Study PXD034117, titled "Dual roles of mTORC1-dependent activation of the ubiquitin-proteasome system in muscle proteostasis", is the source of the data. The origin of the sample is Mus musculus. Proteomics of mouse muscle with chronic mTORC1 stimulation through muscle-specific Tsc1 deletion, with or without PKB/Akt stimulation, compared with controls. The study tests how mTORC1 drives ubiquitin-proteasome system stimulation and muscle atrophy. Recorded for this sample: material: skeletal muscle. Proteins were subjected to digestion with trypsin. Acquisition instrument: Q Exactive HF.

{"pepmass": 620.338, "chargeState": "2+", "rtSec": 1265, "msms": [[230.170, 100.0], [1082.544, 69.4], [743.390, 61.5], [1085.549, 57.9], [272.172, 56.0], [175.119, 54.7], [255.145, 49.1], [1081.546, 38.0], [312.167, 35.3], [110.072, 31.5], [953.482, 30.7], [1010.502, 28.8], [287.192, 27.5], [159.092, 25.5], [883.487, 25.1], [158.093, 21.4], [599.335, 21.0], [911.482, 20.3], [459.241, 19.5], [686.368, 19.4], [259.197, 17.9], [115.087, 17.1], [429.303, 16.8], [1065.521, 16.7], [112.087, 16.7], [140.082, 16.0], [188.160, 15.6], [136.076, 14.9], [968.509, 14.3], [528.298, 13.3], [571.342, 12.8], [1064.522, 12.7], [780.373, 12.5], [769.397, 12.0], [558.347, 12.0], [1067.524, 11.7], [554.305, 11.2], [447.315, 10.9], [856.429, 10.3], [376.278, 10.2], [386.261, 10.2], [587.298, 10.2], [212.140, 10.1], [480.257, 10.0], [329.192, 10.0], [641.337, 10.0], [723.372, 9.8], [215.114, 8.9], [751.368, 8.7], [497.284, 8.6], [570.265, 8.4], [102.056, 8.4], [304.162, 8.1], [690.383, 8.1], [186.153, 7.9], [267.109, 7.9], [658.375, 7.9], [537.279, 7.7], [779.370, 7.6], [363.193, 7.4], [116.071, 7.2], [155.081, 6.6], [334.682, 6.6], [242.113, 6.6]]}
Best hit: (tmt)-GPSGASGPAGPR (prob. 0.99)
Mods: a TMT 6/10/11-plex tag on the N-terminus; Intensity explained: 55%; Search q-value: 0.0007; Protein match: Collagen alpha-1(I) chain (Col1a1, P11087); Species: Mus musculus; Measured neutral mass: 1238.661 Da; Residues whose order the peaks leave open: P8-A9
Peaks accounted for: tag ion at 230.170, b7 at 743.390, y2 at 272.172, y1 at 175.119, y2-NH3 at 255.145, y3-NH3 at 312.167, y11 at 953.482, b1 at 287.192, a9 at 883.487, y1-NH3 at 158.093, b5 at 599.335, b9 at 911.482, b6 at 686.368, a1 at 259.197, imm(R-NH3) at 112.087, b10 at 968.509, b4 at 528.298, a5 at 571.342, y9 at 769.397, y6 at 554.305, y10 at 856.429, y5-NH3 at 480.257, y3 at 329.192, y7 at 641.337, y5 at 497.284, a6 at 658.375, y6-NH3 at 537.279, internal GP at 155.081, internal PSG at 242.113